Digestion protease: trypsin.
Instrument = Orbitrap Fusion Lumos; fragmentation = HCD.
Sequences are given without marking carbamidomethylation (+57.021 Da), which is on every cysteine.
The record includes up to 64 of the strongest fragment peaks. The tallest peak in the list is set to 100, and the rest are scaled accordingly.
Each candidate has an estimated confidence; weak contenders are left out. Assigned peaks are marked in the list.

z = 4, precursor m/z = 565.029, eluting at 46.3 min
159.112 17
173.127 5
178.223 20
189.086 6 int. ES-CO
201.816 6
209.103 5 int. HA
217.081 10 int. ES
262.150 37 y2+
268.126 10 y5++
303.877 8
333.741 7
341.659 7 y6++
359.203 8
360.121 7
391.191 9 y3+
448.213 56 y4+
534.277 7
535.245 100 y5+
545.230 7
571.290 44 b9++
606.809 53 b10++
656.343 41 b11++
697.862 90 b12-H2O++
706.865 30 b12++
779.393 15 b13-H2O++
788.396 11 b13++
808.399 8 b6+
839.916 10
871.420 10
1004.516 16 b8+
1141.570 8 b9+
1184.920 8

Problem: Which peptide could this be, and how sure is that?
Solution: FFDRLEPVHAVTYFSGESR
Estimated confidence: 0.99
Alternatives: none found

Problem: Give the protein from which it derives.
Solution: SalK (MSMEG_3253, A0QXC6), residues 11 to 29.

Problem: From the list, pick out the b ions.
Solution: b6, b8, b9, b10, b11, b12 and b13.

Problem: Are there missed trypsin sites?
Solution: 1, C-terminal to R4.

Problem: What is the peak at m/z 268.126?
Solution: m/z 268.126 is identified as y5++, representing the last 5 residues (SGESR), charge 2+.